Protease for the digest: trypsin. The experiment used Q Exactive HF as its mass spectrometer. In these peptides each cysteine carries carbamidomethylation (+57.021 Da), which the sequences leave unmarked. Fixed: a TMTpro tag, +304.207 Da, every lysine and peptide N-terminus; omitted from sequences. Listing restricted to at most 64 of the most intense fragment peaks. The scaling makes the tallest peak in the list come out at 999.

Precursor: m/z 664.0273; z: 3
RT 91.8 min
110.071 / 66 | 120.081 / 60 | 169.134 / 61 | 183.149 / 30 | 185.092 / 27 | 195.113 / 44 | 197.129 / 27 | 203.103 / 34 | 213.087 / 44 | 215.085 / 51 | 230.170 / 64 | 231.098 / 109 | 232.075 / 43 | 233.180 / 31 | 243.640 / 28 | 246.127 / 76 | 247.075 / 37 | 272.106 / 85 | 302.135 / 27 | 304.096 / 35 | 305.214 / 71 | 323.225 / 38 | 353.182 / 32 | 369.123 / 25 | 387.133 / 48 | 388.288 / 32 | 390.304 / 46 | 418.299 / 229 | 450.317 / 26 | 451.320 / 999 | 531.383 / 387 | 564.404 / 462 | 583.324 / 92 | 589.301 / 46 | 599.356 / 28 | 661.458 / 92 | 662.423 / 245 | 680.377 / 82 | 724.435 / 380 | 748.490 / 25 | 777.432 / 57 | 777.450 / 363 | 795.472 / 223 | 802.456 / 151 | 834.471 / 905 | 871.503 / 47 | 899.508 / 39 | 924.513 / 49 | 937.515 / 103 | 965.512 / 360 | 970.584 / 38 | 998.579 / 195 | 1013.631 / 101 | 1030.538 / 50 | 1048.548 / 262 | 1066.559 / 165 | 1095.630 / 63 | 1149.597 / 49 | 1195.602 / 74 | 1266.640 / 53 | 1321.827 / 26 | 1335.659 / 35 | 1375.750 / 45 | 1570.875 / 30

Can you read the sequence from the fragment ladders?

Precursor m/z = 664.0273, charge = 3+, neutral mass = 1989.060 Da.

Starting from water plus a proton (19.018), the y series reads from the C-terminus:
y1 451.320: +432.302 = K(+304.21)
y2 564.404: +113.084 = L/I
y3 724.435: +160.031 = C(+57.02)
y4 795.472: +71.037 = A
y5 924.513: +129.041 = E
The whole peptide (MH+) lies 1065.55 above the last y ion, matching a gap (residues unknown)

For the b series, read from the N-terminus and start from a proton (1.007):
b1 418.299: +417.292 = L/I with the terminal +304.21
b2 531.383: +113.084 = L/I
b3 662.423: +131.040 = M
b4 777.450: +115.027 = D
b5 834.471: +57.021 = G
b6 965.512: +131.041 = M
b7 1066.559: +101.047 = T
b8 1195.602: +129.043 = E
b9 1266.640: +71.038 = A
Difference between MH+ less water and the last b ion: 705.42 = a gap (residues unknown)

The matched peptide reads LIMDGMTEACIK and has a calculated mass of 1989.059 Da. The steps do not tell L from I, so the letters chosen there are not shown by the ladders.

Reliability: very high
Matched peaks: int(TE-28) = 203.103; int(TE-18) = 213.087; int(TE) = 231.098; int(AC) = 232.075; int(MD) = 247.075; int(TEA) = 302.135; int(MDG) = 304.096; cleaved tag = 305.214; a1 = 390.304; b1 = 418.299; y1 = 451.320; b2 = 531.383; y2 = 564.404; b3 = 662.423; y3 = 724.435; b4 = 777.450; y4 = 795.472; b5 = 834.471; y5 = 924.513; a6 = 937.515; b6 = 965.512; b7-18 = 1048.548; b7 = 1066.559; b8 = 1195.602; b9 = 1266.640